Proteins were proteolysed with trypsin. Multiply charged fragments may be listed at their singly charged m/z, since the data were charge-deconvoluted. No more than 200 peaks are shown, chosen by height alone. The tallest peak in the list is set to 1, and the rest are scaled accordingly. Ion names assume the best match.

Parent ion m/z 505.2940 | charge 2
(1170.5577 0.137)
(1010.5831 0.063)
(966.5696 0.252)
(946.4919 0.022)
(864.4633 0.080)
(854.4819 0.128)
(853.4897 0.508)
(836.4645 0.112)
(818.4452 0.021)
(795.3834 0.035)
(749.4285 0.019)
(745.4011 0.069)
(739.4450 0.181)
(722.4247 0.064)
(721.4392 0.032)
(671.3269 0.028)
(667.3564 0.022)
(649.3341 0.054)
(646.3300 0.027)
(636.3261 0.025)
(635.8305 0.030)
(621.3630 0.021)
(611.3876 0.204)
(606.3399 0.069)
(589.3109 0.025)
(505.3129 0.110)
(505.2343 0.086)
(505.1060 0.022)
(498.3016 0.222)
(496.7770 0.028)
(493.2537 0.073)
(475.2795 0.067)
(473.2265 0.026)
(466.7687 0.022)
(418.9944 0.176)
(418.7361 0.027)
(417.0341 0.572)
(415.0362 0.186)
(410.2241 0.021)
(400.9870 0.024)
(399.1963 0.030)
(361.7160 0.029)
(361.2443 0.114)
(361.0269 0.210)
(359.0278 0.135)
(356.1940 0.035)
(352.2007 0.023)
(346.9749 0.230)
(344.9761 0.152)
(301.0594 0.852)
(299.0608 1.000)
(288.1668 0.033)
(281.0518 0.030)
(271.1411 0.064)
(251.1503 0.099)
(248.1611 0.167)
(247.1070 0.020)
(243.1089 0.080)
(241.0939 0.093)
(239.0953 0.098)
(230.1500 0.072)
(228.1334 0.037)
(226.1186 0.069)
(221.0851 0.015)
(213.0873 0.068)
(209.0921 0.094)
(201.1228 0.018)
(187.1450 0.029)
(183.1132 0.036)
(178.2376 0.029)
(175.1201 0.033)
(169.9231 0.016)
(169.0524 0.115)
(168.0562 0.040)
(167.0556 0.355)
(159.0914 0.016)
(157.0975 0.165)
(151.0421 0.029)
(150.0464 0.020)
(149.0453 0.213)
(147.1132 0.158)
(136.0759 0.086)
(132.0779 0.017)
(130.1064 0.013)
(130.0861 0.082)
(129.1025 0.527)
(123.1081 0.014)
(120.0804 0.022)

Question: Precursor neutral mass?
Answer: 1008.573 Da, from (m/z − 1.00728) × 2.

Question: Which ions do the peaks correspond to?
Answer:
147.1132 y1 +K
248.1611 y2 +T
361.2443 y3 +L
498.3016 y4 +H
611.3876 y5 +L
739.4450 y6 +Q
853.4897 y7 +N
157.0975 b1 +[Carbamyl]-L
271.1411 b2 +N
399.1963 b3 +Q
649.3341 b5 +LH
130.0861 y1-NH3
230.1500 y2-H2O
721.4392 y6-H2O
722.4247 y6-NH3
361.7160 y6-NH3++
836.4645 y7-NH3
418.7361 y7-NH3++
745.4011 b6-NH3
129.1025 a1
496.7770 precursor-NH3++
352.2007 internal-HLT
356.1940 internal-NQL
493.2537 internal-NQLH
130.1064 a1 M+1

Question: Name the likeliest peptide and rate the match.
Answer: [Carbamyl]-LNQLHLTK (probable, 85%); alternatively another sequence or form (outside chance, 15%)

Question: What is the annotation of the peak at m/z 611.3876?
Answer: The ion y5 gives the peak at m/z 611.3876; it corresponds to the last 5 residues (LHLTK), charge 1+.

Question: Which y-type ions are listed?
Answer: y1, y2, y3, y4, y5, y6 and y7.

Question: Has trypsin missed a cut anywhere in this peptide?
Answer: Missed sites: 0.